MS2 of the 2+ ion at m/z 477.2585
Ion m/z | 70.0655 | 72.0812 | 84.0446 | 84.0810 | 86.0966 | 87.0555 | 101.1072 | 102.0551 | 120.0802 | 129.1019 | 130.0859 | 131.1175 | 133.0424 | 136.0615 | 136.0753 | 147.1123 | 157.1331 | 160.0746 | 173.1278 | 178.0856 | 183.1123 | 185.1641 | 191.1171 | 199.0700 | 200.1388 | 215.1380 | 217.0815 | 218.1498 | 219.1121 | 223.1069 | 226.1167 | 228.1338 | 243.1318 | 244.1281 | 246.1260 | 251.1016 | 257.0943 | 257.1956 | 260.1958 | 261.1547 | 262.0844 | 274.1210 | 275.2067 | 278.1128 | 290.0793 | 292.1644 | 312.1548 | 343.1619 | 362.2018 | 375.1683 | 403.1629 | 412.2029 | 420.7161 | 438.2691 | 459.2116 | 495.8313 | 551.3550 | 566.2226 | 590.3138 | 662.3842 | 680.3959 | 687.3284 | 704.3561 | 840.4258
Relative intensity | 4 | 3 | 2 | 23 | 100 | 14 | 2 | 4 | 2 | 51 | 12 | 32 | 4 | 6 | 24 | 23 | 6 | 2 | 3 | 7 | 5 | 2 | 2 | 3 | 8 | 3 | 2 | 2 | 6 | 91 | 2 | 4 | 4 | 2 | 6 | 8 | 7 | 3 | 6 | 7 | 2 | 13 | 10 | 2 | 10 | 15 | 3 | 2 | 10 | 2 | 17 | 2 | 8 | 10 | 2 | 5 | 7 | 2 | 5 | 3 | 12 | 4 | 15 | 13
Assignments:
147.1123 → y1
275.2067 → y2
438.2691 → y3
551.3550 → y4
680.3959 → y5
840.4258 → y6
420.7161 → y6++
274.1210 → b2
403.1629 → b3
129.1019 → y1-H2O
130.0859 → y1-NH3
257.1956 → y2-H2O
662.3842 → y5-H2O
412.2029 → y6-NH3++
246.1260 → a2
375.1683 → a3
566.2226 → internal C(+57.02)EIY
84.0446 → imm. E-H2O
84.0810 → imm. K-NH3
86.0966 → imm. L/I
101.1072 → imm. K
102.0551 → imm. E
133.0424 → imm. C(cam)
136.0753 → imm. Y
Call: LC(+57.02)EIYKK (0.99)
PTMs: carbamidomethylation on C2
Calculated mass: 952.5052 Da
Precursor mass error: -2.9 ppm
Cleavages seen: 6 of 6
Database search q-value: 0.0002
Protein's organism: Saccharomyces cerevisiae
Residues whose order the peaks leave open: none

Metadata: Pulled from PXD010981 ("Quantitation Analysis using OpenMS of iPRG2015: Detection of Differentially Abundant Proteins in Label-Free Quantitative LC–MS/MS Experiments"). The sample was taken from Saccharomyces cerevisiae. Sample details: strain: S288c (ATCC 204508); material: tryptic digest of whole cells with spiked-in protein digests; spike-in mixture: sample 1. The enzyme used for digestion was trypsin. Instrument: Q Exactive, HCD.